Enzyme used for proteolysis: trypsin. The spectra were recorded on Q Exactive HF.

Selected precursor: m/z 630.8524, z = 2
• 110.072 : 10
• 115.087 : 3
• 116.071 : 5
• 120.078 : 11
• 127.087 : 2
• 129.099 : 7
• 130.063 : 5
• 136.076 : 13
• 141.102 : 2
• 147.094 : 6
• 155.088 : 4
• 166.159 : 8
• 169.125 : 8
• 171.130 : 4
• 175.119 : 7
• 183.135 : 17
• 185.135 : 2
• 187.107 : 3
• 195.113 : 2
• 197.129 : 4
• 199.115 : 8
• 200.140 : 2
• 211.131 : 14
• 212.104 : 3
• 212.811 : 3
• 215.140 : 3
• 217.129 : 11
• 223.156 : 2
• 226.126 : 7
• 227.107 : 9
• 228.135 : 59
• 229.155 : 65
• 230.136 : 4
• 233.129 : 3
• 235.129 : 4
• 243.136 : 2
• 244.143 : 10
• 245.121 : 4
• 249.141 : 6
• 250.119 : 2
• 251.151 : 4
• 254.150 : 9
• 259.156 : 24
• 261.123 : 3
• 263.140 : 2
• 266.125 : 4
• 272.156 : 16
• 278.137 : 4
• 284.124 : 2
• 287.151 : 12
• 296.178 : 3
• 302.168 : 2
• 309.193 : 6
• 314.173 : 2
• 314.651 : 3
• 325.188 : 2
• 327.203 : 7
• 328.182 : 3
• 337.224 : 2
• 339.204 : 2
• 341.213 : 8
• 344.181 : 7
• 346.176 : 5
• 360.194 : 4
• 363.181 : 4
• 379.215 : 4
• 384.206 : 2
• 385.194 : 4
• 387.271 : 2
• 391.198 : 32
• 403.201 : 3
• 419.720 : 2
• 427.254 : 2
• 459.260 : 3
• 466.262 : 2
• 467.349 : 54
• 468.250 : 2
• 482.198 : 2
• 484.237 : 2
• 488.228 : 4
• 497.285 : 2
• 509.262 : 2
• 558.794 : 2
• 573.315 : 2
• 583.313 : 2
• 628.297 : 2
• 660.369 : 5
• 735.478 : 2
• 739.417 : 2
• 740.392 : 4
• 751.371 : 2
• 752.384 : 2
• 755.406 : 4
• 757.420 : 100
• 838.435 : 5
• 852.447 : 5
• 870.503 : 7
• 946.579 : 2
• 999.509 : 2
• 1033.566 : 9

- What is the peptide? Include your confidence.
  LNYIPGSELVR
ID confidence: 0.98

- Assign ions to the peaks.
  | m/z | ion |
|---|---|
| 136.076 | imm. Y |
| 175.119 | y1 |
| 200.140 | a2 |
| 228.135 | b2 |
| 379.215 | y7²⁺ |
| 387.271 | y3 |
| 391.198 | b3 |
| 583.313 | PGSELV internal |
| 660.369 | y6 |
| 739.417 | y7-H2O |
| 740.392 | y7-NH3 |
| 757.420 | y7 |
| 870.503 | y8 |
| 1033.566 | y9 |

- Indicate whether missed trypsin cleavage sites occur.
  None.